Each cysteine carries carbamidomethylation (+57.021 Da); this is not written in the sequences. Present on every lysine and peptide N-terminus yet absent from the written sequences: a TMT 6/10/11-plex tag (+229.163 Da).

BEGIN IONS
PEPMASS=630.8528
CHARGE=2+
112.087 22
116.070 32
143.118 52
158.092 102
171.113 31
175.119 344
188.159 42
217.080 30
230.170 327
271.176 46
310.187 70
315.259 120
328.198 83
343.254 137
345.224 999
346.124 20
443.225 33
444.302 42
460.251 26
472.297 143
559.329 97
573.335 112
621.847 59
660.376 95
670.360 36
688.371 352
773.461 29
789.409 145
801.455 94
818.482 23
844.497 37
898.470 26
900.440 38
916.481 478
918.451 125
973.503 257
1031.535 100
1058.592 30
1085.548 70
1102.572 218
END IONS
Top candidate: LESELDGLR [99%]
Mods: only the fixed ones | Chemical formula: C51[13C]4H94N13[15N]O19 | Precursor mass error: -1.1 ppm | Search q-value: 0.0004 | Taxon: Mus musculus | Measured neutral mass: 1259.691 Da
Ions assigned:
112.087	imm. R-17
143.118	internal-GL-28
158.092	y1-17
171.113	internal-GL
175.119	y1
217.080	internal-ES
230.170	tag ion
271.176	y2-17
315.259	a1
328.198	y3-17
343.254	b1
345.224	y3
346.124	internal-ESE
443.225	y4-17
444.302	a2
460.251	y4
472.297	b2
559.329	b3
573.335	y5
621.847	precursor-18(2+)
660.376	a4
670.360	b4-18
688.371	b4
773.461	a5
789.409	y7
801.455	b5
898.470	b6-18
900.440	y8-18
916.481	b6
918.451	y8
973.503	b7

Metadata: Taxon: Mus musculus. Peptides were generated by digestion with trypsin. Run on Orbitrap Fusion Lumos.